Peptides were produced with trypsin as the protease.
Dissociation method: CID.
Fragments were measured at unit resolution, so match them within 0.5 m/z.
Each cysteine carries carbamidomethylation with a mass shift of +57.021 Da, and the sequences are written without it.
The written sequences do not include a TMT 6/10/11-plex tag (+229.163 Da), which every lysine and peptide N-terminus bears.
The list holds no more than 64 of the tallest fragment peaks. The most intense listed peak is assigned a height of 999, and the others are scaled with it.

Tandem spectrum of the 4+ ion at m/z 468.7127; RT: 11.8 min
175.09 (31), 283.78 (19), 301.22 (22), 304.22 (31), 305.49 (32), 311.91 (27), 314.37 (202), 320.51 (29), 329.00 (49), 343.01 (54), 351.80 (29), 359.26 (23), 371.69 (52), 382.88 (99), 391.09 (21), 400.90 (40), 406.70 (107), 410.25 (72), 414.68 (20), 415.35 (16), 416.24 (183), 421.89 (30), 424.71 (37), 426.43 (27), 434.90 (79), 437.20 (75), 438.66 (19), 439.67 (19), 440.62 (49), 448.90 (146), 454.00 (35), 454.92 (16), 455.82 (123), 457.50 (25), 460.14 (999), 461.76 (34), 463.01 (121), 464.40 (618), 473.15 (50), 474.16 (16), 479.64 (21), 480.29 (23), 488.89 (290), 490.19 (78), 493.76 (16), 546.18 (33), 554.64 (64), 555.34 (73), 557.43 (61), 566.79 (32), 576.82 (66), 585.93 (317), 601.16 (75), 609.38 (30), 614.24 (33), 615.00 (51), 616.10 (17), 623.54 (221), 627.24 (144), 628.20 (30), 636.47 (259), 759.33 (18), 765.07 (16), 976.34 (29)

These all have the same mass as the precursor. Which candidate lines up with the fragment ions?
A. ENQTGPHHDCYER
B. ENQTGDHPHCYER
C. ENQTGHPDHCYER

C

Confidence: 0.99
Matched peaks: 464.40 (prec-H2O^4), 585.93 (y9^2), 488.89 (y7^2), 636.47 (y10^2), 623.54 (b9^2), 314.37 (y4^2), 416.24 (b9^3), 448.90 (b6^2), 627.24 (y4), 382.88 (y5^2), 557.43 (y8^2), 473.15 (b2), 175.09 (y1), 304.22 (y2), 628.20 (y4+i), 976.34 (y7), 359.26 (b1), 474.16 (b2+i)